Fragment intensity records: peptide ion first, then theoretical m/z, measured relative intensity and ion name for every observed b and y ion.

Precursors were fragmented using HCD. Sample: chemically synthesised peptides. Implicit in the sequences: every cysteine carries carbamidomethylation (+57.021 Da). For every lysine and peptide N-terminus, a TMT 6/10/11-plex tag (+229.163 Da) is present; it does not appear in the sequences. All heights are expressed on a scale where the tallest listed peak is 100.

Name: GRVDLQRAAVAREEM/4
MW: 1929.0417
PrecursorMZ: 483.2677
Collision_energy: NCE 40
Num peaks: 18
150.058 24 y1
222.150 13 b2++
287.192 9 b1
329.198 100 b4++
352.215 18 b7+++
385.740 17 b5++
399.574 9 b9+++
449.769 31 b6++
456.275 10 b11+++
548.626 7 y14+++
580.796 7 y10++
635.282 24 y5
637.338 21 y11++
683.909 8 b11++
694.851 8 y12++
734.350 10 y6
805.387 11 y7
876.424 10 y8

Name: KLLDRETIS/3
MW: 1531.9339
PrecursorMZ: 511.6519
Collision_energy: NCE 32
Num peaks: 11
106.050 28 y1
294.218 37 b1++
350.760 19 b2++
407.302 39 b3++
464.815 100 b4++
605.325 72 y5
657.911 33 b7++
714.453 22 b8++
720.352 28 y6
833.436 26 y7
946.520 48 y8

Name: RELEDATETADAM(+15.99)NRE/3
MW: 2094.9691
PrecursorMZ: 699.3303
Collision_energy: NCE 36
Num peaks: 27
193.639 1 b1++
258.161 4 b2++
304.162 2 y2
314.703 2 b3++
379.224 10 b4++
386.271 1 b1
418.204 5 y3
436.737 100 b5++
472.256 13 b6++
522.780 16 b7++
565.240 1 y4
587.301 37 b8++
636.277 15 y5
637.825 17 b9++
673.344 7 b10++
730.857 31 b11++
751.304 10 y6
766.375 5 b12++
822.341 8 y7
872.468 7 b5
923.389 8 y8
943.505 3 b6
1044.552 2 b7
1052.431 3 y9
1153.479 1 y10
1173.595 2 b8
1224.516 2 y11

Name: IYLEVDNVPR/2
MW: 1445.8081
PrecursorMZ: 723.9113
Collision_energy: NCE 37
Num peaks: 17
175.119 32 y1
272.172 35 y2
343.254 62 b1
371.240 8 y3
485.283 100 y4
506.318 30 b2
600.310 5 y5
619.402 26 b3
699.378 19 y6
748.444 44 b4
828.421 10 y7
847.513 12 b5
941.505 16 y8
962.540 52 b6
1076.583 29 b7
1104.568 47 y9
1175.651 8 b8

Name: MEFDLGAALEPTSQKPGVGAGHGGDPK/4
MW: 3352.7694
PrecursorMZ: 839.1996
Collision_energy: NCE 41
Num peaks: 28
361.211 6 b1
376.276 12 y1
420.232 3 y6++
473.328 100 y2
490.253 13 b2
512.772 2 y9++
588.355 2 y3
637.322 6 b3
639.344 3 y12++
645.377 3 y4
683.381 2 y17+++
702.398 13 y5
752.349 58 b4
817.973 2 y13++
839.457 6 y6
865.433 10 b5
896.479 3 y7
922.454 37 b6
925.518 3 y15++
967.516 1 y8
976.042 1 y16++
993.491 27 b7
1024.568 8 y17++
1064.528 23 b8
1177.612 4 b9
1180.627 1 y11
1277.680 6 y12
1306.655 4 b10

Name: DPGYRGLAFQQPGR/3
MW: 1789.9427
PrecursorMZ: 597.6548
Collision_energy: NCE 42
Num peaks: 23
165.100 3 y3++
175.119 27 y1
232.140 3 y2
329.193 26 y3
345.197 100 b1
409.722 3 b5++
438.232 2 b6++
442.250 2 b2
494.774 3 b7++
499.271 15 b3
530.293 13 b8++
565.315 1 y10++
585.310 6 y5
603.827 8 b9++
662.335 4 b4
667.856 6 b10++
723.884 45 y13++
731.886 2 b11++
732.379 10 y6
803.416 9 y7
818.436 1 b5
916.500 2 y8
973.521 10 y9

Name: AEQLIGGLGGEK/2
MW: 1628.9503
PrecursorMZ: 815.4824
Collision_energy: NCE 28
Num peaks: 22
301.207 22 b1
376.276 40 y1
430.250 38 b2
505.318 6 y2
558.308 36 b3
562.340 12 y3
619.361 38 y4
671.393 59 b4
732.445 10 y5
784.477 75 b5
789.467 21 y6
841.498 17 b6
846.488 100 y7
898.520 10 b7
959.572 35 y8
1011.604 17 b8
1068.625 5 b9
1072.656 10 y9
1125.646 3 b10
1200.715 10 y10
1254.689 7 b11
1329.758 5 y11

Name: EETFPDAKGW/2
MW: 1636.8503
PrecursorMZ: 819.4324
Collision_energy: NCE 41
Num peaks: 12
359.213 65 b1
488.255 100 b2
589.303 96 b3
619.377 25 y3
688.877 8 b8++
690.414 84 y4
736.371 64 b4
902.493 73 y6
948.451 70 b6
1019.488 16 b7
1049.562 17 y7
1150.609 7 y8

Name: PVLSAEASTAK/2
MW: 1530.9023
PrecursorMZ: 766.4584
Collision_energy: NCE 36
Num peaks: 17
376.276 100 y1
426.291 37 b2
447.313 14 y2
539.375 22 b3
548.361 9 y3
626.407 14 b4
635.393 14 y4
697.445 8 b5
706.430 20 y5
826.487 15 b6
835.472 11 y6
897.524 12 b7
906.509 12 y7
984.556 9 b8
993.541 21 y8
1106.625 12 y9
1205.694 5 y10

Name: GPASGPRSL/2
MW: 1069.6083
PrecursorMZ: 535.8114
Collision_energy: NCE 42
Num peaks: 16
132.102 13 y1
219.134 19 y2
287.192 44 b1
384.244 5 b2
392.719 2 y8++
426.748 43 b7++
455.282 48 b3
470.264 11 b8++
472.288 10 y4
529.309 11 y5
542.314 60 b4
599.335 100 b5
616.341 12 y6
687.378 7 y7
696.388 5 b6
784.431 27 y8